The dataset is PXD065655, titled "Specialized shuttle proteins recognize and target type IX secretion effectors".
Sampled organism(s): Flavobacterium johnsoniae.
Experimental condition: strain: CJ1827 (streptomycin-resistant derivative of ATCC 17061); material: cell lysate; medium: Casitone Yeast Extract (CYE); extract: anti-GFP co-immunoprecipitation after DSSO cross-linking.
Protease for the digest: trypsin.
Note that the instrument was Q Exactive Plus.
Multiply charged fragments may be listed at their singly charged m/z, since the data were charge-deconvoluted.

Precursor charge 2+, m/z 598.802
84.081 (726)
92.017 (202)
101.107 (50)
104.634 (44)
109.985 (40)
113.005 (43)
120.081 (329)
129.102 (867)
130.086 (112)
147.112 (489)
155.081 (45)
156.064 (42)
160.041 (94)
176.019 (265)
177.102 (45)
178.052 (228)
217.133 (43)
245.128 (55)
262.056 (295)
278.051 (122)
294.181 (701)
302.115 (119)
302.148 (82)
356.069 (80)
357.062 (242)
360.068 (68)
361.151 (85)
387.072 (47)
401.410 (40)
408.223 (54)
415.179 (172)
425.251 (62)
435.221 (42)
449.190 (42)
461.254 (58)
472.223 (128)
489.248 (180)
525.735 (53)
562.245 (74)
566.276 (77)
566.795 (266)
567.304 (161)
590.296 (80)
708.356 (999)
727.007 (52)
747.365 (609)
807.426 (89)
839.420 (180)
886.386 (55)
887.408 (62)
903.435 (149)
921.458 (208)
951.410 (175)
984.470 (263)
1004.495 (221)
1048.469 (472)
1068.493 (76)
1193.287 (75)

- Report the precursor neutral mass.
  1195.589 Da [(m/z − 1.00728) × 2].

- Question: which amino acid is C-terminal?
  The residue is lysine (K).

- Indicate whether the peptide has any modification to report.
  Yes, the peptide bears oxidation on M2.

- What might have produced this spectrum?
  KM[Oxidation]NVPTTDFK
ID confidence: secure, 99%
Runners-up: none found

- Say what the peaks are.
  - 84.081: immonium K-NH3
- 101.107: a(1)+
- 120.081: immonium F
- 129.102: y(1)-H2O+
- 130.086: y(1)-NH3+
- 147.112: y(1)+
- 294.181: y(2)+
- 361.151: internal M[Oxidation]NV
- 415.179: internal PTTD
- 425.251: b(4)-CH4SO+
- 461.254: a(4)+
- 472.223: b(4)-NH3+
- 489.248: b(4)+
- 590.296: prec-NH3++
- 708.356: y(6)+
- 807.426: y(7)+
- 839.420: b(8)-CH4SO+
- 886.386: b(8)-NH3+
- 903.435: b(8)+
- 921.458: y(8)+
- 1068.493: y(9)+

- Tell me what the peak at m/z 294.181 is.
  m/z 294.181 = y(2)+; the last 2 residues (FK), charge 1+.

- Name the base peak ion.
  The ion observed at m/z 708.356 is y(6)+. It represents the last 6 residues (PTTDFK), charge 1+.